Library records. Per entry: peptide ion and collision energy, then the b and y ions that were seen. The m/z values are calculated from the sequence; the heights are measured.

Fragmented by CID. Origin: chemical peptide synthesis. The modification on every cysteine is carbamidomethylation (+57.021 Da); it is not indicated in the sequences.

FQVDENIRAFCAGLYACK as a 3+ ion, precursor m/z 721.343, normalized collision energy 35
276.134 14% b2
375.203 4% b3
471.712 1% y8++
537.272 1% b9++
541.244 4% y4
610.807 3% b10++
654.328 1% y5
658.816 3% y11++
690.822 2% b11++
711.349 5% y6
754.851 2% b13++
772.379 3% y13++
782.387 4% y7
811.393 2% b14++
836.900 6% y14++
846.399 2% b7
894.414 33% y15++
928.443 1% b16++
942.417 4% y8
943.948 100% y16++
1007.977 2% y17++

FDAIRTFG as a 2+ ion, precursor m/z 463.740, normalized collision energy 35
223.108 6% y2
263.103 63% b2
324.155 3% y3
332.692 4% y6++
334.140 22% b3
390.206 3% y7++
426.224 46% b7++
447.224 14% b4
480.257 49% y4
593.341 26% y5
603.325 10% b5
664.378 100% y6
704.373 8% b6
779.405 12% y7

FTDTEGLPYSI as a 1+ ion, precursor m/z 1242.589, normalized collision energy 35
479.250 63% y4
592.334 6% y5
594.241 2% b5
649.356 10% y6
651.262 4% b6
764.346 100% b7
778.398 5% y7
861.399 2% b8
879.446 4% y8
994.473 4% y9
1024.462 31% b9
1095.520 1% y10
1111.494 37% b10

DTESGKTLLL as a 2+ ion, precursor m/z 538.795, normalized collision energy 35
217.082 5% b2
245.186 14% y2
346.124 5% b3
366.237 1% y7++
416.706 7% b8++
430.758 7% y8++
433.157 7% b4
459.318 16% y4
473.248 100% b9++
481.282 6% y9++
490.178 4% b5
587.413 3% y5
618.273 4% b6
644.434 12% y6
719.321 3% b7
731.466 27% y7
832.405 24% b8
860.509 14% y8
945.489 43% b9

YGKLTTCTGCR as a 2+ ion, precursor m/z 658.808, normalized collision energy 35
335.150 1% y2
349.187 15% b3
392.171 6% y3
462.271 46% b4
463.226 12% b8++
493.219 10% y4
548.766 29% y9++
563.319 17% b5
571.752 1% b10++
577.276 21% y10++
653.249 11% y5
664.366 3% b6
754.297 38% y6
824.397 4% b7
855.345 100% y7
925.445 3% b8
968.429 63% y8
982.466 2% b9
1096.524 1% y9
1142.497 2% b10